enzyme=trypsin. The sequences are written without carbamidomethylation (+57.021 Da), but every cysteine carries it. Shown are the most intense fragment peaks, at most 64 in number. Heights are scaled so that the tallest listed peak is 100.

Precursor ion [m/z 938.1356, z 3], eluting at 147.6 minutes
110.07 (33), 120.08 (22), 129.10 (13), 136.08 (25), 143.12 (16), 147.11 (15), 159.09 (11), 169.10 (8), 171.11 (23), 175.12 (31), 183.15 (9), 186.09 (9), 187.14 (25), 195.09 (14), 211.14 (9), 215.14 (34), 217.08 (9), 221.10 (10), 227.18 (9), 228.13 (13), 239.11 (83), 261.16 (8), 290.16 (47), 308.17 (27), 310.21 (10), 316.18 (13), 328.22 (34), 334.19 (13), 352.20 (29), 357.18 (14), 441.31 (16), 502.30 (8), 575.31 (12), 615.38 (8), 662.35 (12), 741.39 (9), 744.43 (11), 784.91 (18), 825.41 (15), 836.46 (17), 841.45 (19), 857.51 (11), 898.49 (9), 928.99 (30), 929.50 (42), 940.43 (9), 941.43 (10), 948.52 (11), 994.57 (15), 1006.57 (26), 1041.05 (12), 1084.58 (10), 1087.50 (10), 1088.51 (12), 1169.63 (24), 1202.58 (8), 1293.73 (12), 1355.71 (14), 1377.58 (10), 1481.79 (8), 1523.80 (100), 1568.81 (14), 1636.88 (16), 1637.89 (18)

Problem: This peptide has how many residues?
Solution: 26 residues.

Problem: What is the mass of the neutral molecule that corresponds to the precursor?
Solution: Result 2811.385 Da; calc: (m/z − 1.00728) × 3.

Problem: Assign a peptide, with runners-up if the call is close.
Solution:
  VATDEESGQTIISGMGELHLEILVDR	very strong, 99%

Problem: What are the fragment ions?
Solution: 175.12 = y1, 502.30 = y4, 615.38 = y5, 744.43 = y6, 857.51 = y7, 994.57 = y8, 1293.73 = y11, 1481.79 = y13, 741.39 = y13++, 1568.81 = y14, 784.91 = y14++, 841.45 = y15++, 948.52 = y17++, 1041.05 = y19++, 1084.58 = y20++, 171.11 = b2, 143.12 = a2, 310.21 = int TII-H2O, 328.22 = int TII, 110.07 = imm. H

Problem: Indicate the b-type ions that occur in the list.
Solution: b2.

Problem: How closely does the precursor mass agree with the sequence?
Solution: Theory gives m/z 938.1393; the error is then -3.9 ppm.

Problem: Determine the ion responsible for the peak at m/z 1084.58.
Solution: m/z 1084.58: y20++, the last 20 residues (SGQTIISGMGELHLEILVDR), charge 2+.

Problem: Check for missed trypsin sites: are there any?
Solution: No missed sites.